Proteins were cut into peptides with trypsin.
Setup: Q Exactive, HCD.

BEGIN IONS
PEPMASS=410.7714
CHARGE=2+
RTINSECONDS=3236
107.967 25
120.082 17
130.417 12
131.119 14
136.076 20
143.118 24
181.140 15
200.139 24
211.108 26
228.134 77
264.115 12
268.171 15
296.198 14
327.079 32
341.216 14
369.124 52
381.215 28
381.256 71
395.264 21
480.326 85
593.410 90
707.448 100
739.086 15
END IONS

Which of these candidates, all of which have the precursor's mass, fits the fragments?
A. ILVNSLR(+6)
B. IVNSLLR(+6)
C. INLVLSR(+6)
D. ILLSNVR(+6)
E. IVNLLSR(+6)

The answer is C. Compare the matched b and y ions: 3 for A, 2 for B, 8 for C, 2 for D and 4 for E.

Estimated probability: 99%
Fragment matches: 181.140 is y1, 268.171 is y2, 381.256 is y3, 480.326 is y4, 593.410 is y5, 707.448 is y6, 228.134 is b2, 341.216 is b3, 211.108 is b2-NH3, 200.139 is a2